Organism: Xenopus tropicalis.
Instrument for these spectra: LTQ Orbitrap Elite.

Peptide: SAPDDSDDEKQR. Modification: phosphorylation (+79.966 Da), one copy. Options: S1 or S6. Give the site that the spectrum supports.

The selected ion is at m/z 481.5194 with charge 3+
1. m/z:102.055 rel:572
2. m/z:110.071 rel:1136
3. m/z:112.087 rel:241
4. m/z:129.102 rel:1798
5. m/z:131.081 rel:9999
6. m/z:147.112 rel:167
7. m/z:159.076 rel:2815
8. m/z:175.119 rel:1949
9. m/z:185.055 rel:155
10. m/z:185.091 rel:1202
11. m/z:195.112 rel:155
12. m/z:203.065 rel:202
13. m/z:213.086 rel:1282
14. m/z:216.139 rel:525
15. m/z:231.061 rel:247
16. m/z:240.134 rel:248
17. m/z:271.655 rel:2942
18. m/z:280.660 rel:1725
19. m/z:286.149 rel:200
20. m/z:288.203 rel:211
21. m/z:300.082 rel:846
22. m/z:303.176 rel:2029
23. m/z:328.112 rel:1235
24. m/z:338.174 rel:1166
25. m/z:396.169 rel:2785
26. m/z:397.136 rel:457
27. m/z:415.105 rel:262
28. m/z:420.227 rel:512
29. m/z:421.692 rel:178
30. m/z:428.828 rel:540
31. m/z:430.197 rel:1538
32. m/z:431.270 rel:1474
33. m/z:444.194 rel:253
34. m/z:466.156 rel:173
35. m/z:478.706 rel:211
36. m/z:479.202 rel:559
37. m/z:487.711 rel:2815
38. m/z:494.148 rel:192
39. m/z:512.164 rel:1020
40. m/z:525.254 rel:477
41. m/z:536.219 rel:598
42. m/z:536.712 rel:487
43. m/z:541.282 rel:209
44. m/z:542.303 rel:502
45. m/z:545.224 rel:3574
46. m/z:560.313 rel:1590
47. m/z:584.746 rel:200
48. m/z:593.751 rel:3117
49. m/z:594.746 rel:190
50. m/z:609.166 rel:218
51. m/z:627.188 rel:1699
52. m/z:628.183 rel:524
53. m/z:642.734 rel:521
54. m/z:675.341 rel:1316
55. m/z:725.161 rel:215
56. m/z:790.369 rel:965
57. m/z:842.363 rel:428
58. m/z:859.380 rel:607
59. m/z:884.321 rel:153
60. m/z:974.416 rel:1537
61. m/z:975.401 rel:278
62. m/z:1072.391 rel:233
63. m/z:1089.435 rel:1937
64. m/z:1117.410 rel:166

Modification at S6 explains b(2) at 159.076, y(10)++ at 642.734 and y(8) at 1072.391; modification at S1 does not. The modified site is S6, giving SAPDDS(+79.97)DDEKQR.

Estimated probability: 99%
Peak assignments: 175.119 -> y(1) +R, 303.176 -> y(2) +Q, 431.270 -> y(3) +K, 216.139 -> y(3)++, 560.313 -> y(4) +E, 280.660 -> y(4)++, 675.341 -> y(5) +D, 338.174 -> y(5)++, 790.369 -> y(6) +D, 1072.391 -> y(8) +DS(+79.97), 642.734 -> y(10)++ +PD, 428.828 -> y(10)+++, 159.076 -> b(2) +SA, 286.149 -> y(2)-NH3, 542.303 -> y(4)-H2O, 271.655 -> y(4)-H2O++, 859.380 -> y(7)-H3PO4, 430.197 -> y(7)-H3PO4++, 974.416 -> y(8)-H3PO4, 487.711 -> y(8)-H3PO4++, 1089.435 -> y(9)-H3PO4, 545.224 -> y(9)-H3PO4++, 593.751 -> y(10)-H3PO4++, 131.081 -> a(2), 185.091 -> int. PD-CO, 203.065 -> int. DD-CO, 213.086 -> int. PD, 231.061 -> int. DD, 328.112 -> int. PDD, 725.161 -> int. PDDS(+79.97)DD, 102.055 -> imm. E, 112.087 -> imm. R-NH3